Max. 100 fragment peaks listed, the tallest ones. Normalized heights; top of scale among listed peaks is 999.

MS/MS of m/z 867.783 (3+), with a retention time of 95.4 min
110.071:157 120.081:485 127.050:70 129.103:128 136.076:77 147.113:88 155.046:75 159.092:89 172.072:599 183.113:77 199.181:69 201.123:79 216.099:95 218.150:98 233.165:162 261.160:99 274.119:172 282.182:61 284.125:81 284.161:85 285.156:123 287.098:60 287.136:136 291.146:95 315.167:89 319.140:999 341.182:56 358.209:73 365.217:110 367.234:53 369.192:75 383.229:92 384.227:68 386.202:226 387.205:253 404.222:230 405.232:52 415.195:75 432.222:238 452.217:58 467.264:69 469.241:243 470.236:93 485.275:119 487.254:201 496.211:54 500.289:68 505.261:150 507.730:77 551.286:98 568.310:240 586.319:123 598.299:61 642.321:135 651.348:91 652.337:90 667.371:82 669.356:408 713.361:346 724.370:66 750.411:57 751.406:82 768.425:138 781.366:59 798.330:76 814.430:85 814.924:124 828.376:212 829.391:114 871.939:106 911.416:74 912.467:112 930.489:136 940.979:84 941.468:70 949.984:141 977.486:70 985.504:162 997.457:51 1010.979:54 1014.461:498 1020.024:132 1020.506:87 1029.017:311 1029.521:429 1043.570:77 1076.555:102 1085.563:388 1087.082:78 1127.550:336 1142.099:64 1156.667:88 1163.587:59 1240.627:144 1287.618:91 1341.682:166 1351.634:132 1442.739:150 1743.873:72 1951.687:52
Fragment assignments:
  147.113 y1 +K
  218.150 y2 +A
  505.261 y5 +TGE
  642.321 y6 +H
  713.361 y7 +A
  828.376 y8 +D
  1014.461 y9 +W
  507.730 y9(2+)
  1127.550 y10 +I
  1240.627 y11 +I
  1341.682 y12 +T
  1442.739 y13 +T
  814.430 y14(2+) +K[+57.0215]
  871.939 y15(2+) +D
  949.984 y17(2+) +GV
  985.504 y18(2+) +A
  1029.017 y19(2+) +S
  1085.563 y20(2+) +L
  1142.099 y21(2+) +I
  172.072 b2 +GN
  319.140 b3 +F
  432.222 b4 +I
  129.103 y1-18
  201.123 y2-17
  386.202 y4-18
  487.254 y5-18
  912.467 y16-18(2+)
  940.979 y17-18(2+)
  941.468 y17-17(2+)
  1020.024 y19-18(2+)
  1020.506 y19-17(2+)
  1076.555 y20-18(2+)
  155.046 b2-17
  415.195 b4-17
  291.146 a3
  216.099 SAG internal
  233.165 FI-28 internal
  261.160 FI internal
  315.167 SAGV internal
  110.071 imm H
  120.081 imm F
  159.092 imm W
  1029.521 y19(2+) iso1
Leading candidate: GNFILSAGVDK[+57.0215]TTIIWDAHTGEAK
Confidence: high
Other possibilities: GNFILSAGVD[+57.0215]KTTIIWDAHTGEAK (very low)
PTMs: carbamidomethylation on K11 | Formula: C116H181N31O37 | Monoisotopic mass: 2600.3235 Da | Matched intensity: 60% | Backbone bonds with an ion: 19 of 23 | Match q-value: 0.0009 | Protein match: F-box-like/WD repeat-containing protein TBL1XR1 (Tbl1xr1, Q8BHJ5) | Protein's organism: Mus musculus | Precursor neutral mass: 2600.327 Da | Residues the ladder does not order: G1-N2, G8-V9, T20-E22

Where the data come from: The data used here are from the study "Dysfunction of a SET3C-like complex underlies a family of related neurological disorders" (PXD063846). Derived from Mus musculus. Conditions of this sample: strain: Flp-In T-REx 293; material: cells; genotype: TBLR1 knockout; treatment: bait: wild-type TBLR1-mCherry. Digest: trypsin. Precursor fragmentation: HCD.